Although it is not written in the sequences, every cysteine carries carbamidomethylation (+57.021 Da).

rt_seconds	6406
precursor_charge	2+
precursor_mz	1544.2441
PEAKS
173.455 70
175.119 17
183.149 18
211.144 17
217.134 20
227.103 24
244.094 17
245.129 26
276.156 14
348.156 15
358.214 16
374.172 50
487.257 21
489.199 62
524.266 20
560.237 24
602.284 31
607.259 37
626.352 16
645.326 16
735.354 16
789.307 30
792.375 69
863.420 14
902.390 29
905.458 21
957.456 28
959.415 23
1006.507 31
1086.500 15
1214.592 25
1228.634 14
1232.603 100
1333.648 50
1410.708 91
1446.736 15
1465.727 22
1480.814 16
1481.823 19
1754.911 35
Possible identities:
1) LPFEDANDGISYTFAITPETLGKTDDEK [99%]
Mods: none
Chemical formula: C137H207N31O50
Precursor error: +4.2 ppm
Share of listed intensity explained: 63%
Bond coverage: 15 of 27
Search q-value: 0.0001
Protein's organism: Fusobacterium nucleatum
Peak labels:
183.149 a2
211.144 b2
217.134 internal-PF-28
227.103 internal-PE
245.129 internal-PF
276.156 y2
358.214 b3
374.172 internal-PFE
487.257 b4
489.199 internal-PFED
560.237 internal-PFEDA
602.284 b5
607.259 y5
626.352 internal-PETLGK
735.354 y6
792.375 y7
902.390 b8
905.458 y8
959.415 b9
1006.507 y9
1214.592 y11-18
1232.603 y11
1333.648 y12
1446.736 y13

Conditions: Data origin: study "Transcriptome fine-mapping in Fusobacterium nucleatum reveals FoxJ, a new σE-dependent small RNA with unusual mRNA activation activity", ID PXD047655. Sample species: Fusobacterium nucleatum subsp. nucleatum ATCC 23726. Protease for the digest: trypsin. Spectra were recorded on Orbitrap Fusion using HCD fragmentation.